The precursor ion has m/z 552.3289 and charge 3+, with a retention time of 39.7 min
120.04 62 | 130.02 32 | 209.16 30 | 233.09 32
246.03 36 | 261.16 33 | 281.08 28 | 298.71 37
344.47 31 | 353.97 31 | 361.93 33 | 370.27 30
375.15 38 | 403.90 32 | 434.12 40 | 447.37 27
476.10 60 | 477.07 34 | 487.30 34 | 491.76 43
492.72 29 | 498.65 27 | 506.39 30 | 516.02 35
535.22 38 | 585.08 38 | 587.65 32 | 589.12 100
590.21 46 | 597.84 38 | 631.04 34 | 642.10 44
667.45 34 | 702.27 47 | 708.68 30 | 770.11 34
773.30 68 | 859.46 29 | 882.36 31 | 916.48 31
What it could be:
1) DLKLDALLALITEAR (very high)
Mods: none
Precursor mass error: -1.0 ppm
Intensity explained: 25%
Source protein: Protein associated with topo II related - 1, isoform A (Patr-1, Q9VEN9)
Residues: 950-964
Species: Drosophila melanogaster
Precursor neutral mass: 1653.965 Da
Fragment assignments:
120.04 62 n/a | 130.02 32 n/a | 209.16 30 n/a | 233.09 32 n/a
246.03 36 y2 | 261.16 33 n/a | 281.08 28 n/a | 298.71 37 n/a
344.47 31 n/a | 353.97 31 n/a | 361.93 33 n/a | 370.27 30 n/a
375.15 38 y3 | 403.90 32 n/a | 434.12 40 n/a | 447.37 27 n/a
476.10 60 y4 | 477.07 34 n/a | 487.30 34 n/a | 491.76 43 n/a
492.72 29 n/a | 498.65 27 n/a | 506.39 30 n/a | 516.02 35 n/a
535.22 38 n/a | 585.08 38 n/a | 587.65 32 n/a | 589.12 100 y5
590.21 46 n/a | 597.84 38 n/a | 631.04 34 n/a | 642.10 44 n/a
667.45 34 n/a | 702.27 47 y6 | 708.68 30 n/a | 770.11 34 n/a
773.30 68 y7 | 859.46 29 n/a | 882.36 31 b8 | 916.48 31 n/a

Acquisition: The study's record names Drosophila melanogaster and Homo sapiens. Nuclear extracts, anti-FLAG agarose immunoprecipitation, S-Trap digestion with trypsin; nanoLC-MS/MS on C18 PepMap column, Orbitrap Fusion, positive mode top-speed DDA with ion-trap CID MS/MS, label free. Digested with trypsin. Instrument | Orbitrap Fusion. Low-resolution MS/MS; allow 0.5 m/z on fragment masses.